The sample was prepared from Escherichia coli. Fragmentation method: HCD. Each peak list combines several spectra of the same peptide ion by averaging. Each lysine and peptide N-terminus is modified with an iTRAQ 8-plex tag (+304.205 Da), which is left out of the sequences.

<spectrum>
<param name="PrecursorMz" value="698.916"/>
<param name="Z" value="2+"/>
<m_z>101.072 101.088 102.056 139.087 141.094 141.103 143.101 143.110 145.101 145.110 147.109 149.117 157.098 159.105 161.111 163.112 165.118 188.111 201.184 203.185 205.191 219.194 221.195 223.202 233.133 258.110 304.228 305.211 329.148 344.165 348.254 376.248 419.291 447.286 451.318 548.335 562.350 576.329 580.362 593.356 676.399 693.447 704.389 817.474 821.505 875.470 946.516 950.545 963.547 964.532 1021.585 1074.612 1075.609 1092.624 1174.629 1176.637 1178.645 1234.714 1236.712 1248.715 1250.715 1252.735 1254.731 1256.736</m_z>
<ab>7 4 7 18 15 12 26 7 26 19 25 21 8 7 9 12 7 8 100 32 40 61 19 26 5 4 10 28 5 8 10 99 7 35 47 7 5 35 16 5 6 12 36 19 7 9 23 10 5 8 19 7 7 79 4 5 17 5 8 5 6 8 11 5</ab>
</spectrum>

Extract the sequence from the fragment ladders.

Given a precursor m/z of 698.916 and a charge of 2+, the neutral mass equals 1395.817 Da.

The y ions, taken from the C-terminus, build up from water plus a proton (19.018):
y1 451.318: +432.300 = K(+304.21)
y2 580.362: +129.044 = E
y3 693.447: +113.085 = L/I
y4 821.505: +128.058 = Q
y5 950.545: +129.040 = E
y6 1021.585: +71.040 = A
Intact peptide (MH+) less the final y ion: 375.24 = A with the terminal +304.21

b-ion ladder, read starting at the N-terminus, from a single proton (1.007):
b1 376.248: +375.241 = A with the terminal +304.21
b2 447.286: +71.038 = A
b3 576.329: +129.043 = E
b4 704.389: +128.060 = Q
b5 817.474: +113.085 = L/I
b6 946.516: +129.042 = E
From the end of the b ladder to the whole peptide (MH+, less water): 432.30 = K(+304.21)

Match = AAEQLEK, mass (calc.) = 1395.818 Da. The ladders do not distinguish L from I.

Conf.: 99%
Identified fragments: 101.072 = Imm-Q; 102.056 = Imm-E; 305.211 = cleaved tag; 329.148 = int(AEQ); 348.254 = a1; 376.248 = b1; 419.291 = a2; 447.286 = b2; 451.318 = y1; 548.335 = a3; 562.350 = y2-H2O; 576.329 = b3; 580.362 = y2; 676.399 = a4; 693.447 = y3; 704.389 = b4; 817.474 = b5; 821.505 = y4; 946.516 = b6; 950.545 = y5; 1021.585 = y6